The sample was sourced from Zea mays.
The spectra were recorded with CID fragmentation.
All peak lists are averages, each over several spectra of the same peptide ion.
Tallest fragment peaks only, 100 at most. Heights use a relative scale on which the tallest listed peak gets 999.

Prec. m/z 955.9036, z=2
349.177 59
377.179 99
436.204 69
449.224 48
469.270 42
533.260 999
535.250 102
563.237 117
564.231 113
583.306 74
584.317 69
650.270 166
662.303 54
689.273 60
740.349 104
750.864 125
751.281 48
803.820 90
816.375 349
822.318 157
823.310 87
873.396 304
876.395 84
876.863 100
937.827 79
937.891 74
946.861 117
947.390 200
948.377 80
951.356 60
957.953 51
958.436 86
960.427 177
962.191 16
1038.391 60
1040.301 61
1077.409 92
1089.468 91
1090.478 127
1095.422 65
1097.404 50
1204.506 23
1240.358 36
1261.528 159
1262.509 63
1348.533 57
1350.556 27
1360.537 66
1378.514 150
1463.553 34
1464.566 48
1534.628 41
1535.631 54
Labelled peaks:
349.177 → y3
436.204 → y4
533.260 → y5
662.303 → y6
816.375 → y8
873.396 → y9
960.427 → y10
1089.468 → y11
1204.506 → y12
1261.528 → y13
1348.533 → y14
1463.553 → y15
1534.628 → y16
876.863 → y18^2
377.179 → b4
563.237 → b6
650.270 → b7
822.318 → b9
951.356 → b10
1038.391 → b11
1095.422 → b12
1378.514 → b15
689.273 → b8-H2O
1077.409 → b12-H2O
1360.537 → b15-H2O
535.250 → a6
947.390 → prec-NH3^2
823.310 → b9 isotope
1464.566 → y15 isotope
1535.631 → y16 isotope
Hits: {"ASFAADSGDESGPGEPSSSR": "99%"}
Modified residues: none | Elemental formula: C76H115N23O35 | Matched intensity: 71% | Bonds covered: 14 of 19